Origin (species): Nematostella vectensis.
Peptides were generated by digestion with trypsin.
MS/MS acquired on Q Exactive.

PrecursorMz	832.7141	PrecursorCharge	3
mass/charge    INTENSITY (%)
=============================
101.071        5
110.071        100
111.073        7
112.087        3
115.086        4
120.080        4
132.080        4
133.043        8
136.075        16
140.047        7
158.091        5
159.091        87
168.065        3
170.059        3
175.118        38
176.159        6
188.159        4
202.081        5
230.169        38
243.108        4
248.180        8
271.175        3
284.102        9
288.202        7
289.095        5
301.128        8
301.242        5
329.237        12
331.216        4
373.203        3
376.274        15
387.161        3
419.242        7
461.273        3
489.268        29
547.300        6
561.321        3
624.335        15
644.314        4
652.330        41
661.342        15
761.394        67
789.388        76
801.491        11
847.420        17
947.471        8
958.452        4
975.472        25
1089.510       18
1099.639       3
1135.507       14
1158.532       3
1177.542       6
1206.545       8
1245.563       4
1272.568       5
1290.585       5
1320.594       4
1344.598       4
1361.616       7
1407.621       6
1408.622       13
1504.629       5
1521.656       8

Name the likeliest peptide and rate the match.
(+229.16)-VC(+57.02)YHWNSNAC(+57.02)QWNQMIR, secure

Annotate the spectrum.
y1 175.118 | y2 288.202 | y3 419.242 | y4 547.300 | y5 661.342 | y6 847.420 | y8 1135.507 | y9 1206.545 | y10 1320.594 | y11 1407.621 | b1 329.237 | b2 489.268 | b3 652.330 | b4 789.388 | b5 975.472 | b6 1089.510 | b8 1290.585 | b9 1361.616 | b10 1521.656 | y1-NH3 158.091 | y2-NH3 271.175 | y5-NH3 644.314 | y7-NH3 958.452 | b7-H2O 1158.532 | b8-H2O 1272.568 | b9-NH3 1344.598 | b10-NH3 1504.629 | a1 301.242 | a2 461.273 | a3 624.335 | a4 761.394 | a5 947.471 | internal NS 202.081 | internal NQ 243.108 | internal C(+57.02)Q 289.095 | internal YH 301.128 | internal NSNA 387.161 | imm. Q 101.071 | imm. H 110.071 | imm. R-NH3 112.087 | imm. C(cam) 133.043 | imm. Y 136.075 | imm. W 159.091 | whole tag 230.169 | imm. H+i 111.073

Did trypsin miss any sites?
None.

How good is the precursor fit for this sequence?
With a calculated m/z of 832.7155, the error comes to -1.7 ppm.

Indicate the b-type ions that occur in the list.
b1, b2, b3, b4, b5, b6, b8, b9 and b10.